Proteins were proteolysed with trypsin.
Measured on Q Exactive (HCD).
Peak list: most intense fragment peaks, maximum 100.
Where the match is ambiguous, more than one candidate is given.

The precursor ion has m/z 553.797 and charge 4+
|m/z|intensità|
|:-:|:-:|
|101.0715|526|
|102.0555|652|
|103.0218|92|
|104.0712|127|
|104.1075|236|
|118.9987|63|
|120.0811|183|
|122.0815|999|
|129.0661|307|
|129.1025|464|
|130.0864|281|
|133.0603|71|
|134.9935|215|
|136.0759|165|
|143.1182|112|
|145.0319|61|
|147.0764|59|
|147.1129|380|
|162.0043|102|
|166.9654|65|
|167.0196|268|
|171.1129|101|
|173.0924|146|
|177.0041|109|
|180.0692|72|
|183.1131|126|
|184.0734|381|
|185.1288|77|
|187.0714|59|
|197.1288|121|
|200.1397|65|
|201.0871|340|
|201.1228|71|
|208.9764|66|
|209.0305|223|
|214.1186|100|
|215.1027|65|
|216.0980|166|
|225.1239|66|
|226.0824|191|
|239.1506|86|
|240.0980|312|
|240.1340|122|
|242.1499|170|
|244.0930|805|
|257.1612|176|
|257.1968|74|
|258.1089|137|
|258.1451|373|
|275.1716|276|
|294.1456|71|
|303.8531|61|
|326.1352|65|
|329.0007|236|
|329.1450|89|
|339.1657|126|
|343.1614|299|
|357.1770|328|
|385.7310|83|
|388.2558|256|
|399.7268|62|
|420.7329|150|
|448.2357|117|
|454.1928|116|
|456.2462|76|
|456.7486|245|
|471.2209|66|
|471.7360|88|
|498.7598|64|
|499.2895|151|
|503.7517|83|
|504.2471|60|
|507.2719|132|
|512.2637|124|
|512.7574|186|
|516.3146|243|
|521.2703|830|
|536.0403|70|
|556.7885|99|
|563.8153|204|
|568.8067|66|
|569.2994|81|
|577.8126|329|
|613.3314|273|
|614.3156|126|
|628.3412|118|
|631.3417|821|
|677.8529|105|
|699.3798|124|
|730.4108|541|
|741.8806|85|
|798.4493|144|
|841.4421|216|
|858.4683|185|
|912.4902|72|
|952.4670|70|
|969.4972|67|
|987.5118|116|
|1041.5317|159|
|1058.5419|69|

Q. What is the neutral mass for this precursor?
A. 2211.159 Da. Working: subtract the proton mass 1.00728 from the m/z, then multiply by 4.

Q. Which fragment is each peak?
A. Imm-Q 101.07; Imm-E 102.06; b2^2+ 129.10; y1-NH3 130.09; internal AV-CO 143.12; y1 147.11; internal AV 171.11; internal AE-CO 173.09; internal LA 185.13; internal DA 187.07; internal AE 201.09; internal VN 214.12; internal VD 215.10; internal QD-CO 216.10; internal EQ-H2O 240.10; internal QL 242.15; internal QD 244.09; b4^2+ 257.16; b2 257.20; internal EQ 258.11; y2-NH3 258.15; y2 275.17; internal AEQ 329.15; internal NEL-H2O 339.17; internal VNE 343.16; internal NEL 357.18; y3 388.26; b7^2+ 399.73; y7-H2O^2+ 420.73; b8-NH3^2+ 448.24; internal VNEL 456.25; b8^2+ 456.75; internal QVDQ 471.22; y4-NH3 499.29; b9-H2O^2+ 512.26; b9-NH3^2+ 512.76; y4 516.31; b9^2+ 521.27; b10-H2O^2+ 568.81; b10-NH3^2+ 569.30; b10^2+ 577.81; b11^2+ 613.33; y5-NH3 614.32; b5 628.34; y5 631.34; b12^2+ 677.85; b6 699.38; y6 730.41; b13^2+ 741.88; b7 798.45; y7-NH3 841.44; y7 858.47; b8 912.49; b17^2+ 969.50; y8 987.51; b9 1041.53; y9 1058.54

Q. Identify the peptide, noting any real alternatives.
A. KKQQDAVNELAEQVDQLQK [firm, 99%]

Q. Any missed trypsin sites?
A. Total missed: 2 (after K1 and K2).